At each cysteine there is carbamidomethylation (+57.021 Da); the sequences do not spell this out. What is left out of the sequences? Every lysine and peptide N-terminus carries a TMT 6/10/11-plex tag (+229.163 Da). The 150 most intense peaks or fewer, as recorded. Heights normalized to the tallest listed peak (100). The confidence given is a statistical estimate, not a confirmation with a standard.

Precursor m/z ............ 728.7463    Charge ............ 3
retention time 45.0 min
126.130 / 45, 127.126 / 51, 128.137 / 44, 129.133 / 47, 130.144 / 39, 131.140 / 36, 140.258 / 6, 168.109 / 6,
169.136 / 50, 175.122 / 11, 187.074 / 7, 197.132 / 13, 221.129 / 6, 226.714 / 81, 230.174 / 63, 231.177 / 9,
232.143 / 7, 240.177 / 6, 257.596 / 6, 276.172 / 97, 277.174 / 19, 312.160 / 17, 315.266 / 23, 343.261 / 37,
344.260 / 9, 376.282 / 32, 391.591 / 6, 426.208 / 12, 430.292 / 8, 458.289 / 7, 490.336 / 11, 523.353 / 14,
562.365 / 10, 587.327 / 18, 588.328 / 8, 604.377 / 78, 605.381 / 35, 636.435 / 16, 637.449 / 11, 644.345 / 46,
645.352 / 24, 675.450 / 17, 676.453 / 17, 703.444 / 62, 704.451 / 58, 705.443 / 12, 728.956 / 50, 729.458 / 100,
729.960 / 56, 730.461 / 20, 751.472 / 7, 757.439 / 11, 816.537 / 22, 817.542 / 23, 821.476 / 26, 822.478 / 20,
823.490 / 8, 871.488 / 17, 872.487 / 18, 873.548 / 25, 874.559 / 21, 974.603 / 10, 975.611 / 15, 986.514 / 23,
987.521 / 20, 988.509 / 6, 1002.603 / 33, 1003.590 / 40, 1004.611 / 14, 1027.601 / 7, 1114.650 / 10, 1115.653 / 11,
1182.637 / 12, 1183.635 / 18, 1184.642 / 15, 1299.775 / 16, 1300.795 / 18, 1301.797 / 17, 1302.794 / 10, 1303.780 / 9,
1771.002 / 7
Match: IFNVLGEPVDNLGPVDTR
Probability correct: 0.99
Lower-ranked matches: none close
PTMs: only the fixed ones; Theoretical neutral mass: 2183.1789 Da; Precursor error: +17.4 ppm; Share of listed intensity explained: 65%; Observed mass: 2183.217 Da
Identified fragments: reporter 126.13, reporter 127.13, reporter 128.14, reporter 129.13, reporter 130.14, reporter 131.14, PV-28 internal 169.14, y1 175.12, GE internal 187.07, PV internal 197.13, tag ion 230.17, tag ion isotope 231.18, y2 276.17, y2 isotope 277.17, PVD internal 312.16, a1 315.27, b1 343.26, b1 isotope 344.26, PVDN internal 426.21, b2 490.34, y5 587.33, y5 isotope 588.33, b3 604.38, b3 isotope 605.38, y6 644.35, y6 isotope 645.35, a4 675.45, b4 703.44, b4 isotope 704.45, b4 2nd isotope 705.44, y7 757.44, b5 816.54, b5 isotope 817.54, y8 871.49, y8 isotope 872.49, b6 873.55, b6 isotope 874.56, a7 974.60, y9 986.51, y9 isotope 987.52, y9 2nd isotope 988.51, b7 1002.60, b7 isotope 1003.59, y11 1182.64

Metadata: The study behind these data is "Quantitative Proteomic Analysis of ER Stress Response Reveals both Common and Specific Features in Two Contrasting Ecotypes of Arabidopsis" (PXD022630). Sample organism: Arabidopsis thaliana. Sample details: material: whole seedlings. Protein cleavage by trypsin. Mass spectrometer Q Exactive, fragmentation HCD.